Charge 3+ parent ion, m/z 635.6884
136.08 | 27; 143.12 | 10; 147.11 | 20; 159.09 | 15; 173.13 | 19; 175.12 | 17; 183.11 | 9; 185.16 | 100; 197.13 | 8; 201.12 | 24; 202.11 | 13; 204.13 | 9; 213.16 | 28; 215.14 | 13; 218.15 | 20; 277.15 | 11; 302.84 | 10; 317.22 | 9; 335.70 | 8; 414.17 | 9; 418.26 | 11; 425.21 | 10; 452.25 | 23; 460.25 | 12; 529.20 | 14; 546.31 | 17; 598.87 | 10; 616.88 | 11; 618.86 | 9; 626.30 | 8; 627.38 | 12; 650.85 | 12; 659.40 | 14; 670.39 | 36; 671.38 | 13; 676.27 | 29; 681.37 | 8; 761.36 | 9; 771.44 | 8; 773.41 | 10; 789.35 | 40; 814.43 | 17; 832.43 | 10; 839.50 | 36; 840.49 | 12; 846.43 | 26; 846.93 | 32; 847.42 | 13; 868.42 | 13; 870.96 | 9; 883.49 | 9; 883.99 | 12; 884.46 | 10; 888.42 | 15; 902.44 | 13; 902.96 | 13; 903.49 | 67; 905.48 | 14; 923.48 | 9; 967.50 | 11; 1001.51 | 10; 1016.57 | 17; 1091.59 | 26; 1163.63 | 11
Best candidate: VIYTLSALSWTPIAQNK [0.90]
PTMs: none
Chemical formula: C89H141N21O25
Monoisotopic mass: 1904.0407 Da
Intensity explained: 29%
Cleavages seen: 6 of 16
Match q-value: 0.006
From protein: Proto-oncogene vav (Vav1, P27870)
Protein positions: 108-124
Precursor neutral mass: 1904.043 Da
Residues the ladder does not order: Y3-W10, P12-I13, A14-N16
Assigned peaks:
ion	m/z
Y immonium	136.08
y1+	147.11
W immonium	159.09
a2+	185.16
b2+	213.16
y6++	335.70
y4+	460.25
y6+	670.39
y7+	771.44
y16++	903.49
Likely co-fragmented peptide: VLDFEHFLPM[Oxidation]LQTVAK, charge 3, m/z 635.34; its peaks: y2+ 218.15, y3+ 317.22, y4+ 418.26, b7+ 888.42, b8+ 1001.51, y9+ 1016.57

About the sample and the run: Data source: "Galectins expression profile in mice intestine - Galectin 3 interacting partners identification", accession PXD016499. Source organism: Mus musculus. The sample: strain: C57BL/6; material: jejunum enterocytes. The protein sample was treated with trypsin for digestion. Tandem mass spectra were obtained by HCD.